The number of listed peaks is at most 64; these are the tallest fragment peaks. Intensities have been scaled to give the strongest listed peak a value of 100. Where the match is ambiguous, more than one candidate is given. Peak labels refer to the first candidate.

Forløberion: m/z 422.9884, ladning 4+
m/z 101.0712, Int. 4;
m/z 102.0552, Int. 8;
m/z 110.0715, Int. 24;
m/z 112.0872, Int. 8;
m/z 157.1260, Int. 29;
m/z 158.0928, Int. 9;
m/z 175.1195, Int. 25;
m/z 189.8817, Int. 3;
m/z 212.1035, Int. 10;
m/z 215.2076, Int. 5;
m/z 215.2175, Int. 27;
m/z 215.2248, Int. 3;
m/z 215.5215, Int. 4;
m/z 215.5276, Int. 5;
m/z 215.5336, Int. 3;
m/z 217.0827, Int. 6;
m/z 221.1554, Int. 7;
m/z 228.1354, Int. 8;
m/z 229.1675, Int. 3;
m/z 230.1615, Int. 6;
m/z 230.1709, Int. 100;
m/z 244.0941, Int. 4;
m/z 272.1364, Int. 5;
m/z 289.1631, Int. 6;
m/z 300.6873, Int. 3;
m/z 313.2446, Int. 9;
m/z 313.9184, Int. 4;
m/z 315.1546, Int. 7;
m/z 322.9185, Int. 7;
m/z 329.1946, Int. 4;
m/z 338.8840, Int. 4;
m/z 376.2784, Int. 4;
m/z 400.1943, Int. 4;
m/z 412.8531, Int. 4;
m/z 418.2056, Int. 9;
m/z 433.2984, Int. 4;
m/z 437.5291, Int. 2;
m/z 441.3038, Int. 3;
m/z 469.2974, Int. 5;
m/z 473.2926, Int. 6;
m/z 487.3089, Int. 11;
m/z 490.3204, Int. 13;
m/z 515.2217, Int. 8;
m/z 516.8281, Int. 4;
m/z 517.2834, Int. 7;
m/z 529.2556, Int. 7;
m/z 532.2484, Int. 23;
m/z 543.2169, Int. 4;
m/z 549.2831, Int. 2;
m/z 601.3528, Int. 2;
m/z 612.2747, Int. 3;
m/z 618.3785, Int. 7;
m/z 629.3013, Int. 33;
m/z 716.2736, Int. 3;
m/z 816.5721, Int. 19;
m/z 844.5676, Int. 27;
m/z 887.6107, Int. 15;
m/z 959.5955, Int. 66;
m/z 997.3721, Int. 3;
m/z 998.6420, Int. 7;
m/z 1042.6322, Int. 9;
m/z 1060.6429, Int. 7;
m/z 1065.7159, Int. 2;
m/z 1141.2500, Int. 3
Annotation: 175.1195 [y(1) +R], 289.1631 [y(2) +N], 418.2056 [y(3) +E], 532.2484 [y(4) +N], 629.3013 [y(5) +P], 315.1546 [y(5)(2+)], 487.3089 [b(2) +K[+229.1629]E], 844.5676 [b(3) +K[+229.1629]], 959.5955 [b(4) +D], 1060.6429 [b(5) +T], 158.0928 [y(1)-NH3], 272.1364 [y(2)-NH3], 400.1943 [y(3)-H2O], 515.2217 [y(4)-NH3], 612.2747 [y(5)-NH3], 469.2974 [b(2)-H2O], 1042.6322 [b(5)-H2O], 816.5721 [a(3)], 212.1035 [int PN], 217.0827 [int DT], 244.0941 [int NE], 473.2926 [int K[+229.1629]D], 102.0552 [imm E], 112.0872 [imm R-NH3], 230.1709 [cleaved tag]
Candidates:
1. K[+229.1629]EK[+229.1629]DTPNENR 85%
2. [+229.1629]-KEK[+229.1629]DTPNENR 15%
Modifications: a TMT 6/10/11-plex tag on K1 and a TMT 6/10/11-plex tag on K3
Molecular formula: C65[13C]8H123N19[15N]2O24
Calculated monoisotopic mass: 1687.9259 Da
Bond coverage: 8 of 9
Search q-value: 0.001
Species: Homo sapiens
Residues the ladder does not order: K1-E2

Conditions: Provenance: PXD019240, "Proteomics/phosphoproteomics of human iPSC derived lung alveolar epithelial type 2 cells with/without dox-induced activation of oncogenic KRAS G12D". The origin of the sample is Homo sapiens. Sample conditions: strain: iPSC line with NKX2-1 GFP and SFTPC tdTomato reporters; material: iPSC-derived alveolar epithelial type 2 cells; genotype: doxycycline-inducible KRAS G12D in AAVS1; extract: whole proteome; tmt mix: doxycycline vs vehicle. Proteolysis: trypsin. Data acquired on Q Exactive HF-X. The software merged each recognised isotope cluster into one peak at charge 1.